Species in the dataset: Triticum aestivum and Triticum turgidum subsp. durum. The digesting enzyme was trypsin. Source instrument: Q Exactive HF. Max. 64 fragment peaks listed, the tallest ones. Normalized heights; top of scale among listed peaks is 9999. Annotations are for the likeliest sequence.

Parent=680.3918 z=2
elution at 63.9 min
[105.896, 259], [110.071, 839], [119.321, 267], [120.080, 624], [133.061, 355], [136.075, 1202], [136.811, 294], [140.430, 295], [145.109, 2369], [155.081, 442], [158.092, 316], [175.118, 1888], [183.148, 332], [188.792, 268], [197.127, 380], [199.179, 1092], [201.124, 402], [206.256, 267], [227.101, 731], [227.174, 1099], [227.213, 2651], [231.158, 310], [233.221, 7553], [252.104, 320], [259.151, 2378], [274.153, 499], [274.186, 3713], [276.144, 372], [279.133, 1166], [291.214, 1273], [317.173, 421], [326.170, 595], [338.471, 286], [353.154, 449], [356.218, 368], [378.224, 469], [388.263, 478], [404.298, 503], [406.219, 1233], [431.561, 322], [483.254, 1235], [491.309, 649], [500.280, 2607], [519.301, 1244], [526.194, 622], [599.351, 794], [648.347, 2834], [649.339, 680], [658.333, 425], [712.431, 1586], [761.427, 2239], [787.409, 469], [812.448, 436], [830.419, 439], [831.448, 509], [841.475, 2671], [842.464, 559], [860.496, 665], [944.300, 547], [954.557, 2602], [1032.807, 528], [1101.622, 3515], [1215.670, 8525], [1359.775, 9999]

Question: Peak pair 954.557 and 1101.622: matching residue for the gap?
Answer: The peaks are 147.065 apart, matching phenylalanine (F) with residue mass 147.068.

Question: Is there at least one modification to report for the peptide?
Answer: Yes. To be listed: an iTRAQ 4-plex tag on the N-terminus.

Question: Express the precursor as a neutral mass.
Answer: 1358.769 Da. Working: subtract the proton mass 1.00728 from the m/z, then multiply by 2.

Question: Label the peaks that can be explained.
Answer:
- 175.118: y1
- 274.186: y2
- 500.280: y4
- 599.351: y5
- 712.431: y6
- 841.475: y7
- 954.557: y8
- 1101.622: y9
- 259.151: b1
- 406.219: b2
- 519.301: b3
- 648.347: b4
- 761.427: b5
- 860.496: b6
- 158.092: y1-NH3
- 483.254: y4-NH3
- 231.158: a1
- 378.224: a2
- 491.309: a3
- 1359.775: precursor
- 326.170: int VPE
- 356.218: int LEL
- 120.080: imm F
- 145.109: tag ion

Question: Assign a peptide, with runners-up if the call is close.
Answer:
1) [iTRAQ4plex]-NFLELVPEVR | secure

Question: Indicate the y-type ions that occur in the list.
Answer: y1, y2, y4, y5, y6, y7, y8 and y9.

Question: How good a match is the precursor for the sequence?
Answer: Calculation gives m/z 680.3913, hence an error of +0.8 ppm.

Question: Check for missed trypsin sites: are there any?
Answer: Missed cleavages: none.